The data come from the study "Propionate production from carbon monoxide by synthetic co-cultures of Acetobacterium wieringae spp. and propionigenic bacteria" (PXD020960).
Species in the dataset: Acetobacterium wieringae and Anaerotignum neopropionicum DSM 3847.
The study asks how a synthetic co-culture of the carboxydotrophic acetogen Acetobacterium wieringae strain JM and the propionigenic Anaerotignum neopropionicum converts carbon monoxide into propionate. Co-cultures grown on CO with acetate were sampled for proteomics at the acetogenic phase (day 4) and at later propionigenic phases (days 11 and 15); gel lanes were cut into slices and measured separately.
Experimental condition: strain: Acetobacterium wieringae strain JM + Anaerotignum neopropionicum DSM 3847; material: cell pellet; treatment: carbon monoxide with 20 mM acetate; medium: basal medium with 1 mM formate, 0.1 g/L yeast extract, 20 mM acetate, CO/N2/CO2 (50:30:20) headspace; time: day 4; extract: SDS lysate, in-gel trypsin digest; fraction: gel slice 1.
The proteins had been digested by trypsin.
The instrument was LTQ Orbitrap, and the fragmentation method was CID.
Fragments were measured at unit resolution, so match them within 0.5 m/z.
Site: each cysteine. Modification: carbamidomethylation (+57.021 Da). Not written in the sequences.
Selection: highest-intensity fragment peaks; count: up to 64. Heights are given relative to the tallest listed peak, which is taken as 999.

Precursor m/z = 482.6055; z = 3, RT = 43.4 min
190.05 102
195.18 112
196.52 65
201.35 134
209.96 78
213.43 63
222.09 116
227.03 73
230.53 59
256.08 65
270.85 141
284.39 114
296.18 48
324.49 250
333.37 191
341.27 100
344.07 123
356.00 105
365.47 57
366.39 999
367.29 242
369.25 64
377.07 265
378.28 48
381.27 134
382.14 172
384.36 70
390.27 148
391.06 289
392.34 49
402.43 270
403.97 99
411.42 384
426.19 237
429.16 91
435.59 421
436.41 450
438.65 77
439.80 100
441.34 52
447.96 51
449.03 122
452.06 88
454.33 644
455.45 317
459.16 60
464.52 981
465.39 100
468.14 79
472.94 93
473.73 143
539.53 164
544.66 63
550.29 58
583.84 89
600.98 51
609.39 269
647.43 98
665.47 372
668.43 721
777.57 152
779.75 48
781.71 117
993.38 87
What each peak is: y5(2+) at 333.37, b4 at 426.19, y3 at 435.59, b8(2+) at 449.03, y7(2+) at 454.33, b5 at 539.53, y4 at 550.29, y5-H2O at 647.43, y5 at 665.47, b6 at 668.43, b7 at 781.71
Peptide: KPISLELDDLFR, probability 99%
Mods: none; Formula: C66H108N16O20; Calculated mass: 1444.7926 Da; Precursor mass error: +1.4 ppm; Intensity explained: 27%; Backbone bonds with an ion: 6 of 11; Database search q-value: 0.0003; Protein: Arylamine N-acetyltransferase (nhoA, A0A1F2PMU5); Residues: 50-61; Species: Acetobacterium wieringae; Observed mass: 1444.795 Da; Stretches of unproven order: K1-S4, L10-R12